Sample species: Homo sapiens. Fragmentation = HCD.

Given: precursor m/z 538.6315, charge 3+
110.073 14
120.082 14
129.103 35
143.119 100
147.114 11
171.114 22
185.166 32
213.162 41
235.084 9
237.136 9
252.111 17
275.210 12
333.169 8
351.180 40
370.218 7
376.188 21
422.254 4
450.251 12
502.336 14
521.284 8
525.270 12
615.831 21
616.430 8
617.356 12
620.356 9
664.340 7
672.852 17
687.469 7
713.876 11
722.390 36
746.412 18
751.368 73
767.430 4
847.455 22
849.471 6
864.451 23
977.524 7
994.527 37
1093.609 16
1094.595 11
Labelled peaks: 143.119 a2; 213.162 int LV; 351.180 int VNH; 994.527 y8; 722.390 y12(2+); 129.103 y1-H2O; 185.166 int LV-CO; 847.455 y7; 171.114 b2; 615.831 y10(2+); 746.412 y6; 252.111 int NH; 672.852 y11(2+); 1093.609 y9; 502.336 y4; 110.073 imm(H); 120.082 imm(F); 617.356 y5; 275.210 y2; 450.251 int VNHV; 713.876 y12-NH3(2+); 147.114 y1; 237.136 int HV; 620.356 b6; 521.284 b5; 664.340 y11-NH3(2+); 767.430 b7
Possible sequences:
1. GLVNHVFTEDNLKK - 0.99
Molecular formula: C72H116N20O22
Theoretical neutral mass: 1612.8573 Da
Mass error: +9.5 ppm
Share of listed intensity explained: 75%
From protein: Amidophosphoribosyltransferase (PPAT, Q06203)
Position in protein: 68-81
Organism: Homo sapiens
Order not fixed by the main ion series: G1-L2, N11-L12